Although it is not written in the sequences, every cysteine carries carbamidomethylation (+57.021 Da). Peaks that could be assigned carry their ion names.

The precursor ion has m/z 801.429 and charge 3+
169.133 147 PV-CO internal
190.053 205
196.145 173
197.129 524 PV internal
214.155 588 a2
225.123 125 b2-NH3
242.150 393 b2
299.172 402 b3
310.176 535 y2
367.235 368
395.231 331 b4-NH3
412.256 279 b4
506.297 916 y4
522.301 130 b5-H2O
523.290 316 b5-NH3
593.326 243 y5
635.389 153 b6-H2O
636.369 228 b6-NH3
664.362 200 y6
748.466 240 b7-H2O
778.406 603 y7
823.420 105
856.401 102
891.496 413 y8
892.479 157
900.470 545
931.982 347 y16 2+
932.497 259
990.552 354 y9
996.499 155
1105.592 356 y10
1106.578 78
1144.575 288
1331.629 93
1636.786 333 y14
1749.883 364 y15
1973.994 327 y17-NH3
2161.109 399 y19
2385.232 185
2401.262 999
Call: QLGLQLIENCKDVLNASPVYK
Confidence in the match: confident
PTMs: only the fixed ones
Calculated mass: 2401.2675 Da
Matched intensity: 71%
Bond coverage: 14 of 20
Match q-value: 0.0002
Residues the ladder does not order: Q1-L2, E8-K11, P18-V19, Y20-K21

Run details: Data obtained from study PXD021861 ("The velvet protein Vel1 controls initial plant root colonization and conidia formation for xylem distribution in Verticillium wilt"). The sample material stems from Verticillium dahliae JR2. Sample conditions: strain: JR2; material: mycelium; medium: potato dextrose medium; time: 72 h growth; extract: GFP-Trap affinity pull-down. Proteolytic enzyme: trypsin. What were the spectra measured on? Q Exactive HF. These are deconvoluted peaks, so an ion of higher charge, the precursor included, can appear at its 1+ m/z.